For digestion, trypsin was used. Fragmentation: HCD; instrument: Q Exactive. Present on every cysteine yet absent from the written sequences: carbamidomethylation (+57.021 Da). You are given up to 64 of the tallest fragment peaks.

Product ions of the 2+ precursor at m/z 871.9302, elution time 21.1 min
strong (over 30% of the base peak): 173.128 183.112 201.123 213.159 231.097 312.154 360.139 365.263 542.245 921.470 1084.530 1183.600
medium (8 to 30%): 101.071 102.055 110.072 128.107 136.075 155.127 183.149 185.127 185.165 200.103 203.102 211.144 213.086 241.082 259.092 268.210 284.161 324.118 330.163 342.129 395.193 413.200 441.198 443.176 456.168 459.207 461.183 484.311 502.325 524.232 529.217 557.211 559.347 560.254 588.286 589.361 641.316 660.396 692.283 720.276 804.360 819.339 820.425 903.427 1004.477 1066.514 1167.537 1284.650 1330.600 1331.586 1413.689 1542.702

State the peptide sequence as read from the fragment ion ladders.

The neutral mass is 1741.846 Da for the 2+ precursor at m/z 871.9302.

y ladder, starting at 19.018 for water plus a proton, read from the C-terminus:
y1 155.127: +136.109 = K(+8.01)
y2 268.210: +113.083 = L/I
y3 365.263: +97.053 = P
y4 502.325: +137.062 = H
y5 559.347: +57.022 = G
y6 660.396: +101.049 = T
y7 820.425: +160.029 = C(+57.02)
y8 921.470: +101.045 = T
y9 1084.530: +163.060 = Y
y10 1183.600: +99.070 = V
y11 1284.650: +101.050 = T
y12 1413.689: +129.039 = E
Subtracting the last y ion from MH+: 329.16 = a gap (residues unknown)

Take a proton (1.007) as the start and read the b series from the N-terminus:
b2 201.123: +200.116 = maybe L/I + S, or T + V; order not shown
b3 330.163: +129.040 = E
b4 459.207: +129.044 = E
b5 560.254: +101.047 = T

These singly charged ions give only part of the sequence: [200.116 Da]EETVYTCTGHPLK[+8.0142]. Any L could be I.

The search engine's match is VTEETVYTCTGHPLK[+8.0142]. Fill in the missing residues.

- VT: calculated 200.116, observed 200.116
The whole peptide comes to 1741.844 Da, against 1741.846 measured.

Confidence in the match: near certain
Fragment matches:
102.055 E immonium
110.072 H immonium
136.075 Y immonium
155.127 y1
173.128 a2
183.112 b2-H2O
183.149 int(PL-CO)
201.123 b2
203.102 int(TE-CO)
211.144 int(PL)
213.086 int(TE-H2O)
231.097 int(TE)
241.082 int(EE-H2O)
259.092 int(EE)
268.210 y2
312.154 b3-H2O
330.163 b3
342.129 int(TEE-H2O)
360.139 int(TEE)
365.263 y3
441.198 b4-H2O
456.168 int(CTGH)
459.207 b4
484.311 y4-H2O
502.325 y4
542.245 b5-H2O
559.347 y5
560.254 b5
641.316 b6-H2O
660.396 y6
820.425 y7
921.470 y8
1066.514 y9-H2O
1084.530 y9
1183.600 y10
1284.650 y11
1413.689 y12